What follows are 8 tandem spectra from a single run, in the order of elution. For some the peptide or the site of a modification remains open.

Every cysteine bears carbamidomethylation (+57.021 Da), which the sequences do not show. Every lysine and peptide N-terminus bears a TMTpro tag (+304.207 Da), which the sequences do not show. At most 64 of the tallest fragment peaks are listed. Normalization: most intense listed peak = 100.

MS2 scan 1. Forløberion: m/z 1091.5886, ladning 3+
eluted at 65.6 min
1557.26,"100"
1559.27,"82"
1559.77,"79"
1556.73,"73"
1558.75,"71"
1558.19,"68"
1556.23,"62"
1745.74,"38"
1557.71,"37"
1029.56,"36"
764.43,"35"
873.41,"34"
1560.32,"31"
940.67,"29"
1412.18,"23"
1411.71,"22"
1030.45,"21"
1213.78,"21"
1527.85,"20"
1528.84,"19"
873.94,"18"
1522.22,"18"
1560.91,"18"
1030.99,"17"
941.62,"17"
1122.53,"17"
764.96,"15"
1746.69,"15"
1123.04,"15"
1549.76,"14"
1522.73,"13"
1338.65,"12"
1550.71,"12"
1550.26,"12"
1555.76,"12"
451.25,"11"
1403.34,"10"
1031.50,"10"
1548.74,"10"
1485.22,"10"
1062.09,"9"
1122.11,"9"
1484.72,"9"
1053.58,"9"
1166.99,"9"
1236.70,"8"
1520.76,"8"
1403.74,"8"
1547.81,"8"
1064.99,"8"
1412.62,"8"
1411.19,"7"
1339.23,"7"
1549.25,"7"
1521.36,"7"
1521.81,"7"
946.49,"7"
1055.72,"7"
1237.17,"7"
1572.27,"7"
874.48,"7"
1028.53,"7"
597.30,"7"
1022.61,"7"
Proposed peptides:
  YEKPQCQ[Deamidated]SDWQCLGKK (confidence 0.50)
  YEKPQ[Deamidated]CQSDWQCLGKK (confidence 0.40)
What each peak is under the best match:
1557.26,"100" ?
1559.27,"82" ?
1559.77,"79" ?
1556.73,"73" ?
1558.75,"71" ?
1558.19,"68" ?
1556.23,"62" ?
1745.74,"38" b9
1557.71,"37" ?
1029.56,"36" b3
764.43,"35" y7^2
873.41,"34" b9^2
1560.32,"31" ?
940.67,"29" y3
1412.18,"23" b15^2
1411.71,"22" ?
1030.45,"21" ?
1213.78,"21" y5
1527.85,"20" y7
1528.84,"19" y7 M+1
873.94,"18" ?
1522.22,"18" ?
1560.91,"18" ?
1030.99,"17" b11^2
941.62,"17" y3 M+1
1122.53,"17" y13^2
764.96,"15" ?
1746.69,"15" b9 M+1
1123.04,"15" ?
1549.76,"14" ?
1522.73,"13" ?
1338.65,"12" y14^2
1550.71,"12" ?
1550.26,"12" ?
1555.76,"12" ?
451.25,"11" y1
1403.34,"10" ?
1031.50,"10" ?
1548.74,"10" ?
1485.22,"10" ?
1062.09,"9" ?
1122.11,"9" ?
1484.72,"9" ?
1053.58,"9" y4
1166.99,"9" b13^2
1236.70,"8" b5-H2O
1520.76,"8" ?
1403.74,"8" y15^2
1547.81,"8" ?
1064.99,"8" y12-H2O^2
1412.62,"8" ?
1411.19,"7" ?
1339.23,"7" ?
1549.25,"7" ?
1521.36,"7" ?
1521.81,"7" ?
946.49,"7" ?
1055.72,"7" ?
1237.17,"7" ?
1572.27,"7" ?
874.48,"7" ?
1028.53,"7" ?
597.30,"7" b2
1022.61,"7" ?

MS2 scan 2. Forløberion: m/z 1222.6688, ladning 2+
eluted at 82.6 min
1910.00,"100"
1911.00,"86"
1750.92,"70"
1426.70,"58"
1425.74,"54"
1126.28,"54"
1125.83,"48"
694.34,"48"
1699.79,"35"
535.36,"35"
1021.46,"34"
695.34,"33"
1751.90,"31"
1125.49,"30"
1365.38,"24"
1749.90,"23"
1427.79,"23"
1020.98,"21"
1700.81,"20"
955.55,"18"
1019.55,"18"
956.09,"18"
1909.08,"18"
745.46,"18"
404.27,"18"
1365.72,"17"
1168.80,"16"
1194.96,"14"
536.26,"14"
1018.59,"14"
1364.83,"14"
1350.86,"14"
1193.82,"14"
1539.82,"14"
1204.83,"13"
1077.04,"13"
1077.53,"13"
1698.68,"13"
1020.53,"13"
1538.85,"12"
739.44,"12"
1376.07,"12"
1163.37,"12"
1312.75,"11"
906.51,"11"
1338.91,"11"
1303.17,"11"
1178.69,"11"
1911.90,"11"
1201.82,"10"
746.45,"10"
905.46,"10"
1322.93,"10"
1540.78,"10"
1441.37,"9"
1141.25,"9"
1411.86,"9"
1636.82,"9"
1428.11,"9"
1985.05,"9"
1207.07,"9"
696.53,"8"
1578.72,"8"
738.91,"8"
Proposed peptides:
  VMPICLPSKDYAEVGR selected as M+1 (confidence 0.90)
What each peak is:
1910.00,"100" ?
1911.00,"86" ?
1750.92,"70" ?
1426.70,"58" y10 M+1
1425.74,"54" y10
1126.28,"54" ?
1125.83,"48" ?
694.34,"48" y6
1699.79,"35" ?
535.36,"35" b2
1021.46,"34" ?
695.34,"33" ?
1751.90,"31" ?
1125.49,"30" ?
1365.38,"24" ?
1749.90,"23" b10
1427.79,"23" ?
1020.98,"21" y15^2
1700.81,"20" ?
955.55,"18" ?
1019.55,"18" ?
956.09,"18" ?
1909.08,"18" y14
745.46,"18" b4
404.27,"18" b1
1365.72,"17" ?
1168.80,"16" ?
1194.96,"14" ?
536.26,"14" b2 M+1
1018.59,"14" b6
1364.83,"14" ?
1350.86,"14" ?
1193.82,"14" ?
1539.82,"14" y11 M+1
1204.83,"13" ?
1077.04,"13" ?
1077.53,"13" ?
1698.68,"13" ?
1020.53,"13" ?
1538.85,"12" y11
739.44,"12" ?
1376.07,"12" ?
1163.37,"12" ?
1312.75,"11" ?
906.51,"11" y13^2
1338.91,"11" ?
1303.17,"11" ?
1178.69,"11" ?
1911.90,"11" ?
1201.82,"10" ?
746.45,"10" b4 M+1
905.46,"10" b5
1322.93,"10" ?
1540.78,"10" ?
1441.37,"9" ?
1141.25,"9" ?
1411.86,"9" ?
1636.82,"9" ?
1428.11,"9" ?
1985.05,"9" ?
1207.07,"9" ?
696.53,"8" ?
1578.72,"8" ?
738.91,"8" ?

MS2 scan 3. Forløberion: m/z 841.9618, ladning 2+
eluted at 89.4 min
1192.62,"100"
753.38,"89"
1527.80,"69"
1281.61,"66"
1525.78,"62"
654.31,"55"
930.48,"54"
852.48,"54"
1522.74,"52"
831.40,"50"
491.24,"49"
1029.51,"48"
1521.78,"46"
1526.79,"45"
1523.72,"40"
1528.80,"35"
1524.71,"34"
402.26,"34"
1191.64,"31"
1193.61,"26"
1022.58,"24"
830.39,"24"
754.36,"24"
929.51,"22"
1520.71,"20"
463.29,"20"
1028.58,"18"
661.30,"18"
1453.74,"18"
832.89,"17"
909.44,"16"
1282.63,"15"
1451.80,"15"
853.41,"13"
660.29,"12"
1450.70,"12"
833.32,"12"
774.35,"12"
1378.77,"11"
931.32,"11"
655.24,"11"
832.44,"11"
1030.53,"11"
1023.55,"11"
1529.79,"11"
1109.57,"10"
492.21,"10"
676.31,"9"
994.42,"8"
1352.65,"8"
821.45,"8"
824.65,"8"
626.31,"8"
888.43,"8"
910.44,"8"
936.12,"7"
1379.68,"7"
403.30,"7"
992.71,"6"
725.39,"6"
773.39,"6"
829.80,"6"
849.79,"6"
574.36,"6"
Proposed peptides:
  WYVVGLSGN[Deamidated]AVGR (confidence 0.98)
What each peak is:
1192.62,"100" y12
753.38,"89" b3
1527.80,"69" ?
1281.61,"66" b9
1525.78,"62" ?
654.31,"55" b2
930.48,"54" y10
852.48,"54" b4
1522.74,"52" ?
831.40,"50" y9
491.24,"49" b1
1029.51,"48" y11
1521.78,"46" ?
1526.79,"45" ?
1523.72,"40" ?
1528.80,"35" ?
1524.71,"34" ?
402.26,"34" y4
1191.64,"31" ?
1193.61,"26" y12 M+1
1022.58,"24" b6
830.39,"24" ?
754.36,"24" b3 M+1
929.51,"22" ?
1520.71,"20" ?
463.29,"20" a1
1028.58,"18" ?
661.30,"18" y7
1453.74,"18" ?
832.89,"17" parent-H2O^2
909.44,"16" b5
1282.63,"15" b9 M+1
1451.80,"15" b11
853.41,"13" b4 M+1
660.29,"12" ?
1450.70,"12" ?
833.32,"12" ?
774.35,"12" y8
1378.77,"11" ?
931.32,"11" y10 M+1
655.24,"11" b2 M+1
832.44,"11" y9 M+1
1030.53,"11" y11 M+1
1023.55,"11" b6 M+1
1529.79,"11" ?
1109.57,"10" b7
492.21,"10" b1 M+1
676.31,"9" ?
994.42,"8" ?
1352.65,"8" b10
821.45,"8" ?
824.65,"8" a4
626.31,"8" a2
888.43,"8" ?
910.44,"8" b5 M+1
936.12,"7" ?
1379.68,"7" ?
403.30,"7" y4 M+1
992.71,"6" ?
725.39,"6" a3
773.39,"6" ?
829.80,"6" ?
849.79,"6" ?
574.36,"6" y6

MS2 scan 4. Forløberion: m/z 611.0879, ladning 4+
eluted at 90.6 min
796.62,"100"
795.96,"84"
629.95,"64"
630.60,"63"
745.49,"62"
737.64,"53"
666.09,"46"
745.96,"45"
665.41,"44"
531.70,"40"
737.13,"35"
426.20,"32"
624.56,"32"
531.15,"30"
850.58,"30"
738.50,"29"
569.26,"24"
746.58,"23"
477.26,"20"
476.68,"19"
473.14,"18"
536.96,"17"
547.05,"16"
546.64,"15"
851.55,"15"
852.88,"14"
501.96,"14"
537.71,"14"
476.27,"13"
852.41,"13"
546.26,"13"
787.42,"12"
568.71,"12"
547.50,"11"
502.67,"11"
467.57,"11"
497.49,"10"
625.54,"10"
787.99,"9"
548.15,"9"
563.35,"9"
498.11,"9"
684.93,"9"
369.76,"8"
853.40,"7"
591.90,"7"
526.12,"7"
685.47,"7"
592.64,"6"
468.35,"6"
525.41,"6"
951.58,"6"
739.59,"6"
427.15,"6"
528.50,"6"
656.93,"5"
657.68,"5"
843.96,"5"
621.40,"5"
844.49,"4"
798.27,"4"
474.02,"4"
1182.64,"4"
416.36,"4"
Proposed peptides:
  GYVLITCAWQNEIHK selected as M+1 (confidence 0.99)
What each peak is:
796.62,"100" ?
795.96,"84" y10^2
629.95,"64" y7^2
630.60,"63" ?
745.49,"62" y9^2
737.64,"53" b4
666.09,"46" ?
745.96,"45" ?
665.41,"44" y8^2
531.70,"40" ?
737.13,"35" ?
426.20,"32" ?
624.56,"32" b3
531.15,"30" y10^3
850.58,"30" b5
738.50,"29" b4 M+1
569.26,"24" ?
746.58,"23" ?
477.26,"20" ?
476.68,"19" ?
473.14,"18" y5^2
536.96,"17" y6^2
547.05,"16" ?
546.64,"15" ?
851.55,"15" b5 M+1
852.88,"14" y11^2
501.96,"14" ?
537.71,"14" ?
476.27,"13" ?
852.41,"13" ?
546.26,"13" ?
787.42,"12" ?
568.71,"12" ?
547.50,"11" ?
502.67,"11" ?
467.57,"11" ?
497.49,"10" a2 or y9^3
625.54,"10" b3 M+1
787.99,"9" ?
548.15,"9" ?
563.35,"9" ?
498.11,"9" ?
684.93,"9" b9^2
369.76,"8" ?
853.40,"7" ?
591.90,"7" b8^2
526.12,"7" ?
685.47,"7" ?
592.64,"6" ?
468.35,"6" ?
525.41,"6" b2
951.58,"6" b6
739.59,"6" ?
427.15,"6" ?
528.50,"6" ?
656.93,"5" ?
657.68,"5" ?
843.96,"5" ?
621.40,"5" ?
844.49,"4" ?
798.27,"4" ?
474.02,"4" ?
1182.64,"4" b8
416.36,"4" ?

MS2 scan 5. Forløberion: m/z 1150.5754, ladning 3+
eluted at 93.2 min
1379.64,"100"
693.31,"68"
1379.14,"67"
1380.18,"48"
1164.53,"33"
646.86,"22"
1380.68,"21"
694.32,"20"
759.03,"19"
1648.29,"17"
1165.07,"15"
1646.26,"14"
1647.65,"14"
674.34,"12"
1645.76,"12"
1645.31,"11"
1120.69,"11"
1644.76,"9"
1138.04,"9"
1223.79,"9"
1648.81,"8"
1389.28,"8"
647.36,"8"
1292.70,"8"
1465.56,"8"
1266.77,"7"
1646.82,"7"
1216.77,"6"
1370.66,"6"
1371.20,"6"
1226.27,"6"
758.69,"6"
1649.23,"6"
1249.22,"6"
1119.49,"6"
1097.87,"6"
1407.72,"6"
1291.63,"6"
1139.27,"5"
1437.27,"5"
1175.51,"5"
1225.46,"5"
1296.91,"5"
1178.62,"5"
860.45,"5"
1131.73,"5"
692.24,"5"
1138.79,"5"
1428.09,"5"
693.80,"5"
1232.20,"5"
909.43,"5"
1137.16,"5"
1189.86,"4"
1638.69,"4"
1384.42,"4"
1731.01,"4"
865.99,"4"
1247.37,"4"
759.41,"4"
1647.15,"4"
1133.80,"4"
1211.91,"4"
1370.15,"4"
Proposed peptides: none found

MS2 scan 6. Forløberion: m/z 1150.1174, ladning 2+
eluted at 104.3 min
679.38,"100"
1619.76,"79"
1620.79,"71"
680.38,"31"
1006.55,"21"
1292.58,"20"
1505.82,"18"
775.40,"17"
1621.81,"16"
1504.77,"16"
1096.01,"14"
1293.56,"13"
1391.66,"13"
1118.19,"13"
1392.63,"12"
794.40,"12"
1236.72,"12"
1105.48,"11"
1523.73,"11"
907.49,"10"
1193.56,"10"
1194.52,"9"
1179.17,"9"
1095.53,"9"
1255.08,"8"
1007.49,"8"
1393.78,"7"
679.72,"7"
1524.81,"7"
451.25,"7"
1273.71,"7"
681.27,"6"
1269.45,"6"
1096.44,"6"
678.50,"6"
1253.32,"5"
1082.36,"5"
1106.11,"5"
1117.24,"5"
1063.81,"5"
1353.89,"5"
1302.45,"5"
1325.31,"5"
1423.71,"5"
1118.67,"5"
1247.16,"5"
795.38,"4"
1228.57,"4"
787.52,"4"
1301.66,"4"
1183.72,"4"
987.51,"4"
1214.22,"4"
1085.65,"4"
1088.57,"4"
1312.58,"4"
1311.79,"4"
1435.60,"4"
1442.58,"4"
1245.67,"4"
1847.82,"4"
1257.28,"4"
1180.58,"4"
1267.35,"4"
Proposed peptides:
  AHFDTWMVVLDPMK selected as M+1 (confidence 0.99)
What each peak is:
679.38,"100" y3
1619.76,"79" b11
1620.79,"71" b11 M+1
680.38,"31" ?
1006.55,"21" y6
1292.58,"20" b8
1505.82,"18" y10-H2O
775.40,"17" b4
1621.81,"16" ?
1504.77,"16" b10
1096.01,"14" ?
1293.56,"13" b8 M+1
1391.66,"13" b9
1118.19,"13" ?
1392.63,"12" b9 M+1
794.40,"12" y4
1236.72,"12" y8
1105.48,"11" y7
1523.73,"11" y10
907.49,"10" y5
1193.56,"10" b7
1194.52,"9" b7 M+1
1179.17,"9" ?
1095.53,"9" ?
1255.08,"8" ?
1007.49,"8" y6 M+1
1393.78,"7" ?
679.72,"7" ?
1524.81,"7" y10 M+1
451.25,"7" y1
1273.71,"7" ?
681.27,"6" ?
1269.45,"6" ?
1096.44,"6" ?
678.50,"6" ?
1253.32,"5" ?
1082.36,"5" ?
1106.11,"5" ?
1117.24,"5" ?
1063.81,"5" ?
1353.89,"5" ?
1302.45,"5" ?
1325.31,"5" ?
1423.71,"5" ?
1118.67,"5" ?
1247.16,"5" ?
795.38,"4" y4 M+1
1228.57,"4" ?
787.52,"4" ?
1301.66,"4" ?
1183.72,"4" ?
987.51,"4" ?
1214.22,"4" ?
1085.65,"4" ?
1088.57,"4" y7-NH3
1312.58,"4" ?
1311.79,"4" ?
1435.60,"4" ?
1442.58,"4" ?
1245.67,"4" ?
1847.82,"4" b13
1257.28,"4" ?
1180.58,"4" ?
1267.35,"4" ?

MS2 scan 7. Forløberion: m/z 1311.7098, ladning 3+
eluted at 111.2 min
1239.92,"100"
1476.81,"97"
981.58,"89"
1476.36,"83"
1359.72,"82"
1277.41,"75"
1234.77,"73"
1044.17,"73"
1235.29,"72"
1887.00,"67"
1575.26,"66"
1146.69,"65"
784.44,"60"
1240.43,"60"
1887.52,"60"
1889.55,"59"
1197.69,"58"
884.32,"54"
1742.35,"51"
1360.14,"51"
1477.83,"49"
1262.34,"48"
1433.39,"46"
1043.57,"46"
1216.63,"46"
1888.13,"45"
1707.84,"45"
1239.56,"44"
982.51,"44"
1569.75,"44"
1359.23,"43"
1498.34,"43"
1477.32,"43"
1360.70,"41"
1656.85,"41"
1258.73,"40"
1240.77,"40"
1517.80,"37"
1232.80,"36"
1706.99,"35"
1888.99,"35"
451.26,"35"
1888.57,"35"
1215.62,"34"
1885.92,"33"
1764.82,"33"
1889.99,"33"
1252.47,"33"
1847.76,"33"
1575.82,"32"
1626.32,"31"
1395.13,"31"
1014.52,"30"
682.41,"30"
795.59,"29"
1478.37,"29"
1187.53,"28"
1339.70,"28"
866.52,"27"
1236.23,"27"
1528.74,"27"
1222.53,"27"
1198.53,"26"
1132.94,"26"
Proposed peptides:
  TLYLADSFPTNFGDSAGALKQIN[Deamidated]DYVAK (confidence 0.90)
What each peak is:
1239.92,"100" ?
1476.81,"97" y22^2
981.58,"89" b6
1476.36,"83" ?
1359.72,"82" y20^2
1277.41,"75" ?
1234.77,"73" ?
1044.17,"73" y14^2
1235.29,"72" ?
1887.00,"67" ?
1575.26,"66" b24^2
1146.69,"65" ?
784.44,"60" y4
1240.43,"60" ?
1887.52,"60" ?
1889.55,"59" ?
1197.69,"58" ?
884.32,"54" ?
1742.35,"51" b27^2
1360.14,"51" ?
1477.83,"49" ?
1262.34,"48" ?
1433.39,"46" y21^2
1043.57,"46" ?
1216.63,"46" ?
1888.13,"45" ?
1707.84,"45" y26^2
1239.56,"44" ?
982.51,"44" b6 M+1
1569.75,"44" y24^2
1359.23,"43" ?
1498.34,"43" ?
1477.32,"43" ?
1360.70,"41" ?
1656.85,"41" b25^2
1258.73,"40" ?
1240.77,"40" ?
1517.80,"37" b23^2
1232.80,"36" ?
1706.99,"35" ?
1888.99,"35" ?
451.26,"35" y1
1888.57,"35" ?
1215.62,"34" b8
1885.92,"33" ?
1764.82,"33" y27^2
1889.99,"33" ?
1252.47,"33" ?
1847.76,"33" ?
1575.82,"32" ?
1626.32,"31" y25^2
1395.13,"31" ?
1014.52,"30" y6
682.41,"30" b3
795.59,"29" b4
1478.37,"29" ?
1187.53,"28" a8
1339.70,"28" b20^2
866.52,"27" b5
1236.23,"27" ?
1528.74,"27" ?
1222.53,"27" ?
1198.53,"26" ?
1132.94,"26" y26-H2O^3

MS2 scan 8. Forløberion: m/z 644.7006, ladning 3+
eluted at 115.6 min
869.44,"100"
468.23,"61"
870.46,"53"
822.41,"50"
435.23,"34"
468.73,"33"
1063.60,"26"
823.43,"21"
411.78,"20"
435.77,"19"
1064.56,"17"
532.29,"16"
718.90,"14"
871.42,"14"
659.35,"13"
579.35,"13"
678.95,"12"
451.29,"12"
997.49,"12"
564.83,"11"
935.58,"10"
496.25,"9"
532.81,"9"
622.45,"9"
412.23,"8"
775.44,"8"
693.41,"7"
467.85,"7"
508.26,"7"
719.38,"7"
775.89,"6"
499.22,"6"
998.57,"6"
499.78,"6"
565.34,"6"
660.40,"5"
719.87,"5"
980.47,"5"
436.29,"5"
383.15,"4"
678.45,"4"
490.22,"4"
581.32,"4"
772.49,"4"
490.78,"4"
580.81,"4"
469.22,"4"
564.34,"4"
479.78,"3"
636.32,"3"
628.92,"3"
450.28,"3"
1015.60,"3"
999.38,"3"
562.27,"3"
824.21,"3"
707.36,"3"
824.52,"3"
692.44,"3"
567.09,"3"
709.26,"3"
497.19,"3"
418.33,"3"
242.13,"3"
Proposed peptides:
  LFQELQPLYLNLH (confidence 0.99)
What each peak is:
869.44,"100" y7
468.23,"61" b5^2
870.46,"53" y7 M+1
822.41,"50" b4
435.23,"34" y7^2
468.73,"33" ?
1063.60,"26" b6
823.43,"21" b4 M+1
411.78,"20" b4^2
435.77,"19" ?
1064.56,"17" b6 M+1
532.29,"16" b6^2
718.90,"14" b9^2
871.42,"14" ?
659.35,"13" y5
579.35,"13" ?
678.95,"12" ?
451.29,"12" ?
997.49,"12" y8
564.83,"11" ?
935.58,"10" b5
496.25,"9" y4
532.81,"9" ?
622.45,"9" ?
412.23,"8" ?
775.44,"8" b10^2
693.41,"7" b3
467.85,"7" ?
508.26,"7" ?
719.38,"7" ?
775.89,"6" ?
499.22,"6" y8^2
998.57,"6" y8 M+1
499.78,"6" ?
565.34,"6" b2
660.40,"5" y5 M+1
719.87,"5" ?
980.47,"5" y8-NH3
436.29,"5" ?
383.15,"4" y3
678.45,"4" ?
490.22,"4" ?
581.32,"4" ?
772.49,"4" y6
490.78,"4" ?
580.81,"4" b7^2
469.22,"4" ?
564.34,"4" ?
479.78,"3" ?
636.32,"3" ?
628.92,"3" ?
450.28,"3" ?
1015.60,"3" ?
999.38,"3" ?
562.27,"3" ?
824.21,"3" ?
707.36,"3" ?
824.52,"3" ?
692.44,"3" ?
567.09,"3" ?
709.26,"3" ?
497.19,"3" y4 M+1
418.33,"3" b1
242.13,"3" ?

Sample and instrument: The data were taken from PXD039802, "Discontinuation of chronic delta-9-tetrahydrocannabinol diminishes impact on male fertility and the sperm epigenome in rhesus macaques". The biological material was derived from Macaca mulatta. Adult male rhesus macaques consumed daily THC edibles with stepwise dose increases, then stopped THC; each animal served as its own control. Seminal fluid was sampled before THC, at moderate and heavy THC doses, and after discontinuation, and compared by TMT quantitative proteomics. Seminal fluid proteins digested on S-Trap micro with trypsin, labelled with TMTpro 18-plex in two plexes with pooled references; 2D reversed-phase fractionation (20 fractions), 140-min LC, Orbitrap Fusion SPS-MS3. Conditions of this sample: run type: fraction series; material: seminal fluid; mixed conditions: pre-THC, moderate THC, heavy THC and post-discontinuation samples plus pooled reference. Proteolysis: trypsin. Spectra from Orbitrap Fusion. Fragment m/z values are accurate only to about 0.5.